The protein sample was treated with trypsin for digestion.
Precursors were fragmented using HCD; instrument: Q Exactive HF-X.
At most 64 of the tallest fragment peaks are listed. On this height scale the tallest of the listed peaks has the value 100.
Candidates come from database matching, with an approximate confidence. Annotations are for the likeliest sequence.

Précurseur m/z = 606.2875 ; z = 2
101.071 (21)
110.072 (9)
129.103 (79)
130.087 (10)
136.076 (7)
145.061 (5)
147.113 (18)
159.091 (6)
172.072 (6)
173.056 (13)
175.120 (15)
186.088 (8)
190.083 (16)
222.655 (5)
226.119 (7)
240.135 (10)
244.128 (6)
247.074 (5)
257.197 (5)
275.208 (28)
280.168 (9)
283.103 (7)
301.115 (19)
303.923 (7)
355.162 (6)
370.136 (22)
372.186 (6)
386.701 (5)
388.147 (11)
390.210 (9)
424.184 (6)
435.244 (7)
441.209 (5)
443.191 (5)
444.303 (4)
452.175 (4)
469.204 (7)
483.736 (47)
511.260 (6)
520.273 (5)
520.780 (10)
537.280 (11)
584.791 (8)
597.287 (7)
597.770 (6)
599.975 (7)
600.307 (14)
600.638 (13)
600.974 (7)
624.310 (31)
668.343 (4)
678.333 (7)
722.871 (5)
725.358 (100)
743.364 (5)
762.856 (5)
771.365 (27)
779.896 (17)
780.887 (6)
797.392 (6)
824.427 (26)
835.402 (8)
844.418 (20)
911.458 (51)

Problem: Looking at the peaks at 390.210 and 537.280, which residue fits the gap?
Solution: It works out to 147.070, which fits phenylalanine (F) (residue mass 147.068).

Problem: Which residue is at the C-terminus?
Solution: Arginine, symbol R.

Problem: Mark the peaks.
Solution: 175.120 = y1 +R; 390.210 = y3 +SQ; 537.280 = y4 +F; 624.310 = y5 +S; 725.358 = y6 +T; 824.427 = y7 +V; 911.458 = y8 +S; 173.056 = b2 +DG; 301.115 = b3 +Q; 388.147 = b4 +S; 511.260 = y9-18^2; 283.103 = b3-18; 370.136 = b4-18; 469.204 = b5-18; 145.061 = a2; 597.287 = precursor-18^2; 597.770 = precursor-17^2; 372.186 = int. GQSV; 101.071 = immonium Q

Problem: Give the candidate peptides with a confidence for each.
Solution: DGQSVTSFSQR (0.99)

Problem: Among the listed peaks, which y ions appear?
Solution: y1, y3, y4, y5, y6, y7 and y8.

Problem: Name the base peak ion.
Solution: m/z: 725.358 | Ion: y6 | Description: the last 6 residues (TSFSQR), charge 1+